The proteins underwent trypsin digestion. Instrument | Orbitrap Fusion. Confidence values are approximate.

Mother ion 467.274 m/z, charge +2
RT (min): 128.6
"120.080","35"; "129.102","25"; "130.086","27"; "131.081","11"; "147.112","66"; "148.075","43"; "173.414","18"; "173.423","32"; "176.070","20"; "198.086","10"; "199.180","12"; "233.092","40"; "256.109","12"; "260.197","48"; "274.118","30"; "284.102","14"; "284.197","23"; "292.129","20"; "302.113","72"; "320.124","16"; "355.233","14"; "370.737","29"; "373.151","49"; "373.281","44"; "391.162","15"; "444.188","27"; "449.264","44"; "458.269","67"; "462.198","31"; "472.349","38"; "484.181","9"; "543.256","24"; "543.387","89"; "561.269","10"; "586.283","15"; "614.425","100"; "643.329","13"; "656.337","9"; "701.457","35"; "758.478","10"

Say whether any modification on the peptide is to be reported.
Yes, the peptide bears formylation on the N-terminus.

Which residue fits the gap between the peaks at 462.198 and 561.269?
A gap of 99.071 fits valine (V), residue mass 99.068.

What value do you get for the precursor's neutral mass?
The expression (m/z − 1.00728) × 2 evaluates to 932.533 Da.

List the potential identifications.
1. [+27.9949]-FGSAAVLLK (confidence 90%)

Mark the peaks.
120.080 is Imm-F | 129.102 is y1-H2O | 130.086 is y1-NH3 | 147.112 is y1 | 148.075 is a1 | 176.070 is b1 | 233.092 is b2 | 260.197 is y2 | 284.197 is internal AVL | 292.129 is a3 | 302.113 is b3-H2O | 320.124 is b3 | 355.233 is internal AAVL | 370.737 is y8-H2O++ | 373.151 is b4-H2O | 373.281 is y3 | 391.162 is b4 | 444.188 is b5-H2O | 458.269 is parent-H2O++ | 462.198 is b5 | 472.349 is y4 | 543.256 is b6-H2O | 543.387 is y5 | 561.269 is b6 | 614.425 is y6 | 656.337 is b7-H2O | 701.457 is y7 | 758.478 is y8

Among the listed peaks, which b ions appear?
b1, b2, b3, b4, b5 and b6.

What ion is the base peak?
m/z 614.425 represents y6, namely the last 6 residues (AAVLLK), charge 1+.

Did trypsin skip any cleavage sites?
Zero missed sites.

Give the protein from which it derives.
Small ribosomal subunit protein uS5 (rpsE, A0A3E2V8H6, Enterocloster citroniae), residues 92 to 100; number of other genes with the same peptide: 1.